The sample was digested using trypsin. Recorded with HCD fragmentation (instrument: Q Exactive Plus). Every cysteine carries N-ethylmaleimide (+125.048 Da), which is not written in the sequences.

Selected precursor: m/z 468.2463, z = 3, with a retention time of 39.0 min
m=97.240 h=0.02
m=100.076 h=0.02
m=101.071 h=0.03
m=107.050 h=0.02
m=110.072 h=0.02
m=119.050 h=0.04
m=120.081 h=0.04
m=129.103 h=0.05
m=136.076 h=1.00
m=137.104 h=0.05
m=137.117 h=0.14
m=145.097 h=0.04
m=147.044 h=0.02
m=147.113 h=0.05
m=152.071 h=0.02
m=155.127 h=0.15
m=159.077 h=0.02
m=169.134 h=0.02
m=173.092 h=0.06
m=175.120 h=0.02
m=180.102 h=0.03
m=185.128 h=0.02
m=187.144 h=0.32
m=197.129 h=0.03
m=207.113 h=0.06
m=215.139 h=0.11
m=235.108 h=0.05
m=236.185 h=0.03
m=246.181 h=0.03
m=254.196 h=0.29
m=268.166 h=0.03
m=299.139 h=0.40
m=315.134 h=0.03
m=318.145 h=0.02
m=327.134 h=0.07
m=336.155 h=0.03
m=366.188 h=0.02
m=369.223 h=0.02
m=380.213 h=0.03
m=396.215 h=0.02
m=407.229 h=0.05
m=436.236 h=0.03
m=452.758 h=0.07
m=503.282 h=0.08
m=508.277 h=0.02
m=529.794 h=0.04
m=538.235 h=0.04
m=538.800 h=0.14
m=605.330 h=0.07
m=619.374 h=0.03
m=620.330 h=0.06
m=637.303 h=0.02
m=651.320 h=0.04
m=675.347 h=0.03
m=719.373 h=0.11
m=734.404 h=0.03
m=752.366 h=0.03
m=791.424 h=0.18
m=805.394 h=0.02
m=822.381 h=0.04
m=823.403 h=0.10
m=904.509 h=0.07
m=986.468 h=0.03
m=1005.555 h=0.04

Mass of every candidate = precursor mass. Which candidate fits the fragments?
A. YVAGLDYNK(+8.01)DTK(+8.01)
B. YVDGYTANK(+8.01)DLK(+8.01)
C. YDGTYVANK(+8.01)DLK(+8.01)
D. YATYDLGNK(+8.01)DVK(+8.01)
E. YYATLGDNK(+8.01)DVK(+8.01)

(E)
Count of matched b and y ions: 2 for A, 2 for B, 2 for C, 9 for D and 14 for E.

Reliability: 99%
Annotation: 136.08 [imm Y], 299.14 [a2], 187.14 [int(TL-CO)], 254.20 [y2], 791.42 [y7], 155.13 [y1], 538.80 [y10++], 137.12 [y1-H2O], 215.14 [int(TL)], 503.28 [y9++], 327.13 [b2], 452.76 [y8++], 904.51 [y8], 620.33 [y11++], 207.11 [int(YA-CO)], 173.09 [int(AT)], 235.11 [int(YA)], 145.10 [int(AT-CO)], 651.32 [b6-H2O], 529.79 [y10-H2O++], 1005.56 [y9], 336.16 [int(YAT)], 734.40 [y6], 197.13 [int(TL-H2O)], 619.37 [y5], 236.19 [y2-H2O], 318.15 [int(YAT-H2O)], 366.19 [int(DNK(+8.01))], 396.22 [y7++], 369.22 [y3]